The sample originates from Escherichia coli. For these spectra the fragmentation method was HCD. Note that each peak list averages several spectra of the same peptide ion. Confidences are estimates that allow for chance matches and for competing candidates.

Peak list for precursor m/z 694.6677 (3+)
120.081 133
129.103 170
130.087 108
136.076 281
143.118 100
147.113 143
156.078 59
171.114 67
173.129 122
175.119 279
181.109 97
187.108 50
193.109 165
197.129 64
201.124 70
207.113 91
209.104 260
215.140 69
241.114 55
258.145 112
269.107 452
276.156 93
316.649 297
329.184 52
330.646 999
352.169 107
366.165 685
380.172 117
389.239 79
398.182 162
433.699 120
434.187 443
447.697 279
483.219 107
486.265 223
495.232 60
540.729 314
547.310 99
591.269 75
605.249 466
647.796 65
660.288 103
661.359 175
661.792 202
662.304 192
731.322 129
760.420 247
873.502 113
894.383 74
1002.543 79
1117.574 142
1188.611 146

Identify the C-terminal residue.
That is lysine (K).

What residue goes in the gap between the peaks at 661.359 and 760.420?
It works out to 99.061, which fits valine (V) (residue mass 99.068).

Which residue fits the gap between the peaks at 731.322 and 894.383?
The gap is 163.061, which matches tyrosine (Y), residue mass 163.063.

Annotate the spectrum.
- 147.113: y1 +K
- 276.156: y2 +E
- 389.239: y3 +L
- 547.310: y5 +SA
- 661.359: y6 +N
- 760.420: y7 +V
- 873.502: y8 +I
- 1002.543: y9 +E
- 1117.574: y10 +D
- 1188.611: y11 +A
- 209.104: b2 +HA
- 660.288: b6
- 330.646: b6²⁺
- 731.322: b7 +A
- 366.165: b7²⁺
- 894.383: b8 +Y
- 447.697: b8²⁺
- 483.219: b9²⁺ +A
- 540.729: b10²⁺ +D
- 605.249: b11²⁺ +E
- 661.792: b12²⁺ +I
- 129.103: y1-H2O
- 130.087: y1-NH3
- 258.145: y2-H2O
- 181.109: a2
- 136.076: imm Y
- 662.304: b12²⁺ iso1

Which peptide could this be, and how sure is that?
1) HAQGEHAYADEIVNSALEK, probability 99%

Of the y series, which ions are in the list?
y1, y2, y3, y5, y6, y7, y8, y9, y10 and y11.